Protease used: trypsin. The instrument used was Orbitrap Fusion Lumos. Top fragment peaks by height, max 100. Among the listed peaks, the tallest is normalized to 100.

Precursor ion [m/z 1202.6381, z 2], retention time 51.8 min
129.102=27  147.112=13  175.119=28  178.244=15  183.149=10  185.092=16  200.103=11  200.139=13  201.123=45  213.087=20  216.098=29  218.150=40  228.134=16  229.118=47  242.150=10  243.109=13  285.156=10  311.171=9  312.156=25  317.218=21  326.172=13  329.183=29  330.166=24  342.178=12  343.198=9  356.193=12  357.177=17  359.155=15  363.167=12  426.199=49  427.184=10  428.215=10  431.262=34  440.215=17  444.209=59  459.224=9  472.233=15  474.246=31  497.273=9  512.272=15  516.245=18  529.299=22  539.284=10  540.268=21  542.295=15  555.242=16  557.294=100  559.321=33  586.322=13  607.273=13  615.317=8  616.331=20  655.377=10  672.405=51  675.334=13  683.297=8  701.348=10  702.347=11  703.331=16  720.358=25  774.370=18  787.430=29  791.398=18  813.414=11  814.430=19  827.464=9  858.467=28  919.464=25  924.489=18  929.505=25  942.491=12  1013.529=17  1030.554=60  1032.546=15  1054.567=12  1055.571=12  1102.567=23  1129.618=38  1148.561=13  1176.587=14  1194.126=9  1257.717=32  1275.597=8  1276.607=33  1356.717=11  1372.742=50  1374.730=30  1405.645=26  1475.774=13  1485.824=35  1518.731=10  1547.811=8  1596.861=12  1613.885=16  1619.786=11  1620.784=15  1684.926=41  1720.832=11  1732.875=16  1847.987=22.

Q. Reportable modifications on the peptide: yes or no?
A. No, none.

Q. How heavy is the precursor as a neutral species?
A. That works out to 2403.262 Da: (m/z − 1.00728) × 2.

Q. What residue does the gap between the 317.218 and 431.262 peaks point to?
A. The interval measures 114.044 and matches asparagine (N), residue mass 114.043.

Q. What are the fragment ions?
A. {"y(1) +K": 147.112, "y(2) +A": 218.150, "y(3) +V": 317.218, "y(4) +N": 431.262, "y(5) +Q": 559.321, "y(6) +I": 672.405, "y(7) +D": 787.430, "y(8) +A": 858.467, "y(9) +A": 929.505, "y(10) +T": 1030.554, "y(11) +V": 1129.618, "y(12) +K": 1257.717, "y(13) +D": 1372.742, "y(14) +I": 1485.824, "y(15) +Q": 1613.885, "y(16) +A": 1684.926, "y(17) +Y": 1847.987, "y(17)^2": 924.489, "b(2) +DI": 229.118, "b(3) +T": 330.166, "b(4) +N": 444.209, "b(5) +L": 557.294, "b(6) +Y": 720.358, "b(7) +A": 791.398, "b(9) +QI": 1032.546, "b(12) +DKV": 1374.730, "b(13) +T": 1475.774, "b(16) +AAD": 1732.875, "y(1)-H2O": 129.102, "y(2)-H2O": 200.139, "y(5)-NH3": 542.295, "y(6)-NH3": 655.377, "y(10)-NH3": 1013.529, "y(15)-NH3": 1596.861, "b(3)-H2O": 312.156, "b(4)-H2O": 426.199, "b(4)-NH3": 427.184, "b(5)-H2O": 539.284, "b(5)-NH3": 540.268, "b(6)-H2O": 702.347, "b(6)-NH3": 703.331, "b(7)-NH3": 774.370, "b(12)-H2O": 1356.717, "a(2)": 201.123, "a(5)": 529.299, "precursor-NH3^2": 1194.126, "internal AQ": 200.103, "internal TN": 216.098, "internal NL": 228.134, "internal QI": 242.150, "internal QN": 243.109, "internal NVA": 285.156, "internal ITN-H2O": 311.171, "internal ITN": 329.183, "internal QNV": 342.178, "internal DKV": 343.198, "internal IQN": 356.193, "internal QID": 357.177, "internal TAAD": 359.155, "internal YAQ": 363.167, "internal AQID": 428.215}

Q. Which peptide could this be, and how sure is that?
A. DITNLYAQIDKVTAADIQNVAK
Probability correct: 99%
Lower-ranked matches: none close

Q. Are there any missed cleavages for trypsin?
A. 1, C-terminal to K11.